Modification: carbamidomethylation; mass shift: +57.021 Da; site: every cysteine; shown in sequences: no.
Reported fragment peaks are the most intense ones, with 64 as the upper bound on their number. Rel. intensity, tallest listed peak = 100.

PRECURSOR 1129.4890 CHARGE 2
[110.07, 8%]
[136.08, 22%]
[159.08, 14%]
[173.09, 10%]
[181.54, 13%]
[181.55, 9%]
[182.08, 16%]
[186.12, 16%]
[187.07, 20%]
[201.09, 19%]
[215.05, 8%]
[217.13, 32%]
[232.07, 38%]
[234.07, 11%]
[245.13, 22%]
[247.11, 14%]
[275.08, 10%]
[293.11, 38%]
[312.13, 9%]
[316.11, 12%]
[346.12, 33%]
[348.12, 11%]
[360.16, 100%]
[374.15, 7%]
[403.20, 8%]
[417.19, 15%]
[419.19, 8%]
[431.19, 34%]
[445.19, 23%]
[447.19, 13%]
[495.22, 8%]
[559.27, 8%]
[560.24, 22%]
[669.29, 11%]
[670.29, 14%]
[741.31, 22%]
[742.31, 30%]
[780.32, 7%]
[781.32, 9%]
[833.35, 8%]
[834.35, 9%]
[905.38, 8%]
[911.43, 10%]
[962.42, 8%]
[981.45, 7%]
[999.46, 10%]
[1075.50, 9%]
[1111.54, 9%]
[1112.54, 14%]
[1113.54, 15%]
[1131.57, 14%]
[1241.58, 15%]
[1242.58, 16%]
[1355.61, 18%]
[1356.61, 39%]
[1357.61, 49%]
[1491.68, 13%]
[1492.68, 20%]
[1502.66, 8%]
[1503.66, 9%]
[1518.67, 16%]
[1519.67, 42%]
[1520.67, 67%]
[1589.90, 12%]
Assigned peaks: 182.08 -> y1 +Y, 232.07 -> b2 +AC, 346.12 -> b3 +N, 445.19 -> b4 +V, 1518.67 -> b13, 293.11 -> y2-18, 670.29 -> b6-17, 669.29 -> b12-18(2+), 417.19 -> a4, 312.13 -> int SSH, 374.15 -> int CNV, 495.22 -> int HLED, 110.07 -> imm H, 136.08 -> imm Y
Leading candidate: ACNVLQ(+0.98)SSHLEDYPFNAEY (70%); alternatively ACNVLQSSHLEDYPFN(+0.98)AEY (15%)

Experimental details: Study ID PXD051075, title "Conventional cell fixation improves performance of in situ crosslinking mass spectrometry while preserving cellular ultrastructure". The study's record names Escherichia coli and Homo sapiens. Conditions of this sample: strain: A549; material: cells; treatment: no fixation; dose: 1 mM labeling reagent; time: 30 min labeling; medium: Ham's F-12K with 10% FBS. The peptides come from proteins digested with trypsin. For these measurements the instrument was Orbitrap Eclipse and fragmentation was done by HCD.